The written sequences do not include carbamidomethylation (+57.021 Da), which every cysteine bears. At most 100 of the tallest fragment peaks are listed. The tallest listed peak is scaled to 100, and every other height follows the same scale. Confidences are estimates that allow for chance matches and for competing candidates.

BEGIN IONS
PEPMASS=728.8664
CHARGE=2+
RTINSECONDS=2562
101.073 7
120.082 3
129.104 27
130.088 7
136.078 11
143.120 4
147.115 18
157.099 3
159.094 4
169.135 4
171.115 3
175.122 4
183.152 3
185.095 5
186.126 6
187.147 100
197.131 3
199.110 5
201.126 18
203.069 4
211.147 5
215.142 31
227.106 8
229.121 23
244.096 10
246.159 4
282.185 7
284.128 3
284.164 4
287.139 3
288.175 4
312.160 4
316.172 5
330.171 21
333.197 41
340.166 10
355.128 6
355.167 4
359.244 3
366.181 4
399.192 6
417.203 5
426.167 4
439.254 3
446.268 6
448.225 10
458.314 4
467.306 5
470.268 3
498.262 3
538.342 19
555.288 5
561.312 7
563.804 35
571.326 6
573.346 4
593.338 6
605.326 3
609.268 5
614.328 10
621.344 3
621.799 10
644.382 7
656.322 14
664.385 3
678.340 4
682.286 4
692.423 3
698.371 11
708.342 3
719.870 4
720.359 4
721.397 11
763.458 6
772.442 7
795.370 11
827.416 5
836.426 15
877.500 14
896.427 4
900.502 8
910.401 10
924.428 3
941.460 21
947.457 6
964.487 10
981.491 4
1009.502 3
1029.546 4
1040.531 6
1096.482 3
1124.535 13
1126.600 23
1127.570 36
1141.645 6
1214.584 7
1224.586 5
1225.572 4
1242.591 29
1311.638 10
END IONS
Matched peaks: 147.115 (y1) | 333.197 (y2) | 448.225 (y3) | 561.312 (y4) | 698.371 (y5) | 827.416 (y6) | 941.460 (y7) | 1040.531 (y8) | 1127.570 (y9) | 1242.591 (y10) | 621.799 (y10++) | 678.340 (y11++) | 215.142 (b2) | 330.171 (b3) | 417.203 (b4) | 896.427 (b8) | 1009.502 (b9) | 1124.535 (b10) | 129.104 (y1-H2O) | 130.088 (y1-NH3) | 316.172 (y2-NH3) | 924.428 (y7-NH3) | 1224.586 (y10-H2O) | 1225.572 (y10-NH3) | 197.131 (b2-H2O) | 312.160 (b3-H2O) | 399.192 (b4-H2O) | 498.262 (b5-H2O) | 187.147 (a2) | 720.359 (precursor-NH3++) | 203.069 (DS internal) | 244.096 (NE internal) | 366.181 (HLD internal) | 159.094 (Imm-W)
Best match: TLDSVNEHLDWK (99%)
PTMs: none | Formula: C64H97N17O22 | Intensity explained: 50% | Taxon: Carnobacterium maltaromaticum | Observed mass: 1455.718 Da
Probable co-eluting peptide: DLTPEQQADVIAR, charge 2, m/z 728.39; its peaks: 175.122 (y1) | 229.121 (b2) | 246.159 (y2) | 359.244 (y3) | 458.314 (y4) | 573.346 (y5) | 644.382 (y6) | 772.442 (y7) | 900.502 (y8) | 1029.546 (y9) | 1126.600 (y10)

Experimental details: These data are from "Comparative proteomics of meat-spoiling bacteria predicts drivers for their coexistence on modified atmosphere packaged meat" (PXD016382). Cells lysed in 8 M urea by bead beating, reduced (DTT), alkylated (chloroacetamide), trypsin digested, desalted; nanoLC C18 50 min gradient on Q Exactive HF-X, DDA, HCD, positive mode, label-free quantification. Sample conditions: material: bacterial cells; medium: meat simulation medium; time: exponential growth phase. Digestion: trypsin. Mass spectrometer Q Exactive HF-X, fragmentation HCD.